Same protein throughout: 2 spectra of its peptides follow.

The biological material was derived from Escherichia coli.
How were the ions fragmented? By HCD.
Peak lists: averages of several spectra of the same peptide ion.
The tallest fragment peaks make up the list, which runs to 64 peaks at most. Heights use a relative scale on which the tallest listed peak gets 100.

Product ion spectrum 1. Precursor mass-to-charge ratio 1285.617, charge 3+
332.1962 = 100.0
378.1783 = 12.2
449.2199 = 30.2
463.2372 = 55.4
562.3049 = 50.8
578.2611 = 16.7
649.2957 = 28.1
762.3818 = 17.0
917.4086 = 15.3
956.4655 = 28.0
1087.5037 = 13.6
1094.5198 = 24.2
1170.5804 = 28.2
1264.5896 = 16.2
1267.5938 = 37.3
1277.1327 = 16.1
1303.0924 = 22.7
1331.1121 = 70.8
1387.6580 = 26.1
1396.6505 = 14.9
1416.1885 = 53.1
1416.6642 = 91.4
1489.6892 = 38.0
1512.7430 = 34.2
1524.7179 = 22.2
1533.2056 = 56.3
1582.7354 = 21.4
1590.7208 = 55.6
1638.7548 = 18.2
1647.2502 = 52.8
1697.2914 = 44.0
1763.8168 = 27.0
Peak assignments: 378.1783 is y3; 449.2199 is y4; 578.2611 is y5; 649.2957 is y6; 762.3818 is y7; 956.4655 is y9; 1170.5804 is y11; 1512.7430 is y15; 1094.5198 is y21++; 1331.1121 is y26++; 1387.6580 is y27++; 1416.1885 is y28++; 1489.6892 is y29++; 1533.2056 is y30++; 1590.7208 is y31++; 1647.2502 is y32++; 332.1962 is b3; 463.2372 is b4; 562.3049 is b5; 1267.5938 is y12-H2O; 1396.6505 is y14-NH3; 1524.7179 is y30-NH3++; 1638.7548 is y32-NH3++
Match: AFIMVLDSFGIGATEDAERFGDVGADTLGHIAEAC[Carbamidomethyl]AK
Chance of being right: 0.99
Runners-up: -

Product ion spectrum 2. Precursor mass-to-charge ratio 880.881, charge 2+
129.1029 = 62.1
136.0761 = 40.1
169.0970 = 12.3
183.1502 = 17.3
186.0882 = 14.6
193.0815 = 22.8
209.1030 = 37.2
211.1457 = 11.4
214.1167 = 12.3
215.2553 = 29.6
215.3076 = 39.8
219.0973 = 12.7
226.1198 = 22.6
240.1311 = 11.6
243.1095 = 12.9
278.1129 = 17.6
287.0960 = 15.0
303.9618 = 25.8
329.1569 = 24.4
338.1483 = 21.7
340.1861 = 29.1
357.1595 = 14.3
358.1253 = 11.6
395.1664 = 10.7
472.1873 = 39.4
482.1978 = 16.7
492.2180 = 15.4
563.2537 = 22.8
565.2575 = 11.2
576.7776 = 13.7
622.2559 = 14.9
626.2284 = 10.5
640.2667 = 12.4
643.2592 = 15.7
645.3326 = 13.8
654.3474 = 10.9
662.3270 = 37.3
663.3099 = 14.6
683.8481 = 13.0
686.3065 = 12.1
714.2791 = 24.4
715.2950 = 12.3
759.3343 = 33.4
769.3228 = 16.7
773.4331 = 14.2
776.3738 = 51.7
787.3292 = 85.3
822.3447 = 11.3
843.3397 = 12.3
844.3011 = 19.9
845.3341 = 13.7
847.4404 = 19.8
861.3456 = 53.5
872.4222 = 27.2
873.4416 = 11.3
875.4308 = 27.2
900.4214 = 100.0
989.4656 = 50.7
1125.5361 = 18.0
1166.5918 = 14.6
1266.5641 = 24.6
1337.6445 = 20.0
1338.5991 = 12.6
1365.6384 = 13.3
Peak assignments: 219.0973 is y2; 861.3456 is y9; 209.1030 is b2; 338.1483 is b3; 395.1664 is b4; 482.1978 is b5; 640.2667 is b7; 787.3292 is b8; 900.4214 is b9; 1125.5361 is b12; 563.2537 is b12++; 686.3065 is b14++; 843.3397 is y9-H2O; 844.3011 is y9-NH3; 622.2559 is b7-H2O; 769.3228 is b8-H2O; 759.3343 is a8; 872.4222 is a9; 226.1198 is int(PAG); 243.1095 is int(GNA); 287.0960 is int(DGN); 357.1595 is int(PAGM); 472.1873 is int(PAGMD)
Match: AHEGSTGFIPAGMDGNAE
Chance of being right: 0.99
Runners-up: -

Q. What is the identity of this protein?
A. Phosphopentomutase (deoB, P0A6K6).

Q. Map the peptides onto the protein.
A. AFIMVLDSFGIGATEDAERFGDVGADTLGHIAEACAK (4-40), AHEGSTGFIPAGMDGNAE (64-81).

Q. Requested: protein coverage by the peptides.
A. Of 407 residues, they cover 55 (14%).